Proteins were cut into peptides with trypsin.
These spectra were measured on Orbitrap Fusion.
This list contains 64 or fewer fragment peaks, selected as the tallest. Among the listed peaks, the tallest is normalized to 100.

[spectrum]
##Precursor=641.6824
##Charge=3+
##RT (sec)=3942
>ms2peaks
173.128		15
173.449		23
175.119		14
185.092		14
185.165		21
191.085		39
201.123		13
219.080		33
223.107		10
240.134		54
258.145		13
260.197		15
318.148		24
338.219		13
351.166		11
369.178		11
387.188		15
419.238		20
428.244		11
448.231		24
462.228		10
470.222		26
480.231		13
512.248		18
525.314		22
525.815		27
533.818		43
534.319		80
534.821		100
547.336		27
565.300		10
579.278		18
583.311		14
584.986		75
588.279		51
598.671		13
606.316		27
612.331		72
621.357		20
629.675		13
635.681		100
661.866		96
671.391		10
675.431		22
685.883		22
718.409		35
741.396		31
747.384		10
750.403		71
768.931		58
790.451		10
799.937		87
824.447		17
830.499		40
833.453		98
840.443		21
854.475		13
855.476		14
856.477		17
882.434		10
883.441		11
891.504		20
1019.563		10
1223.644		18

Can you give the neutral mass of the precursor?
It is 1922.025 Da, since (m/z − 1.00728) × 3 gives that value.

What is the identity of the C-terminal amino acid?
Arginine, written R.

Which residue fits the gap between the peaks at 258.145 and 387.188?
They sit 129.043 apart, and that matches glutamate (E) (residue mass 129.043).

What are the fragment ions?
* 175.12 = y1+
* 185.09 = b3-H2O++
* 240.13 = b2-H2O+
* 258.15 = b2+
* 338.22 = y5++
* 369.18 = b3-H2O+
* 387.19 = b3+
* 470.22 = b4-H2O+
* 547.34 = y4+
* 583.31 = b5-H2O+
* 598.67 = y15+++
* 612.33 = y10++
* 635.68 = p-H2O+++
* 661.87 = y11++
* 675.43 = y5+
* 718.41 = y12++
* 768.93 = y13++
* 790.45 = y6+
* 824.45 = y14-H2O++
* 833.45 = y14++
* 891.50 = y7+
* 1019.56 = y8+
* 1223.64 = y10+

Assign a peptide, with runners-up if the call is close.
1. EKETIVGFQTDKPFKR (confidence 99%)